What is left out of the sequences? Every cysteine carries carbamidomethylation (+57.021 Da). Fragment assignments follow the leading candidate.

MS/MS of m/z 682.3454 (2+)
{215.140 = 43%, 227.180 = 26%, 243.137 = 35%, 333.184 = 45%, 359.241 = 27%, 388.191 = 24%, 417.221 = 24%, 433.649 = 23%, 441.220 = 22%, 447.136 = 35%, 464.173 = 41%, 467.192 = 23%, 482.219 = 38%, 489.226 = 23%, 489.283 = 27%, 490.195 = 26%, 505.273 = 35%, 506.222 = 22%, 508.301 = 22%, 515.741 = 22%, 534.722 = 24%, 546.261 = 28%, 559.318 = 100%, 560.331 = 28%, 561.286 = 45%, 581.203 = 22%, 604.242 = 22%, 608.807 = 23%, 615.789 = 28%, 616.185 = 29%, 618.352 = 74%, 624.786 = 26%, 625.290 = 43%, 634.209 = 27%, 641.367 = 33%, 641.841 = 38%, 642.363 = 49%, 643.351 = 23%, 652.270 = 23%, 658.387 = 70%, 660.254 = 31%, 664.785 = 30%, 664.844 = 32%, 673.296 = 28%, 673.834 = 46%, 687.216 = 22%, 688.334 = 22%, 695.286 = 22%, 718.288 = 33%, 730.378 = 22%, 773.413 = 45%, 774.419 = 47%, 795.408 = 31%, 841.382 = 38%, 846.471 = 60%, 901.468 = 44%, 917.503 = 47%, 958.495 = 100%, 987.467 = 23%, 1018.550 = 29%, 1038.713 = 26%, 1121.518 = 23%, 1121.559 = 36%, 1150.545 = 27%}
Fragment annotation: 359.241 (y3 +AIR); 559.318 (y5 +AE); 658.387 (y6 +V); 773.413 (y7 +D); 901.468 (y8 +Q); 958.495 (y9 +G); 1121.559 (y10 +Y); 561.286 (y10++); 243.137 (b2 +EL); 641.367 (y6-NH3); 388.191 (b3-H2O); 215.140 (a2); 673.834 (p-NH3++)
Putative peptide: ELYGQDVAEAIR
Confidence: 99%
Monoisotopic mass: 1362.6779 Da | Mass error: -1.2 ppm | Intensity explained: 29% | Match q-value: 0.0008 | Protein match: Triosephosphate isomerase (tpiA, A3DBQ1) | Organism: Acetivibrio thermocellus | Residues whose order the peaks leave open: E1-L2, A8-E9, A10-R12

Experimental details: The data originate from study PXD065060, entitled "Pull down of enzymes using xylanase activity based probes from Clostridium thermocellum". The origin of the sample is Acetivibrio thermocellus DSM 2360. Recorded for this sample: strain: DSM 2360; material: secretome; medium: MTC medium with cellobiose. The proteins had been digested by trypsin. MS used: timsTOF HT.